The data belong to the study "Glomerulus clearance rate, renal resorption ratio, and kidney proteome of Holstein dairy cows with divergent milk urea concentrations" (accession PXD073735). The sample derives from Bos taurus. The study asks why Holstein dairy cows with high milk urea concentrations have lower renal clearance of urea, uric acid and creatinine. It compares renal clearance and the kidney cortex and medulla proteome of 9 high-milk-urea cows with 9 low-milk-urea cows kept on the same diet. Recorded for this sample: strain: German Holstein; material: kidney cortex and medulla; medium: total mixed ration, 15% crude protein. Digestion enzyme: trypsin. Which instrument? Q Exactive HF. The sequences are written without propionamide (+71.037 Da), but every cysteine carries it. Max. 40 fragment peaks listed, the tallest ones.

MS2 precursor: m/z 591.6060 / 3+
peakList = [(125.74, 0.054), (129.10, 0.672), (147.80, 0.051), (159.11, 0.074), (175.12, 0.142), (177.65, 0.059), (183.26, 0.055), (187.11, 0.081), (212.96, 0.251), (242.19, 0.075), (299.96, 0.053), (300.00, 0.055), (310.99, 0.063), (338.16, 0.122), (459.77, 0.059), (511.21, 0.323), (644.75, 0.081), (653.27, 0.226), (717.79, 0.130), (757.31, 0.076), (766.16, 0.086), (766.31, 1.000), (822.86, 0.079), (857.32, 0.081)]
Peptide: KLPEQEEEDGDRGDR (highly likely)
Modifications: none
Chemical formula: C70H113N23O31
Intensity explained: 57%
Protein: Protein phosphatase 1F (PPM1F, E1BF95)
Precursor neutral mass: 1771.796 Da
Peak assignments:
175.12	y1
242.19	b2
338.16	y6++
511.21	y13+++
644.75	y11-NH3++
653.27	y11++
717.79	y12++
757.31	y13-H2O++
766.31	y13++
822.86	y14++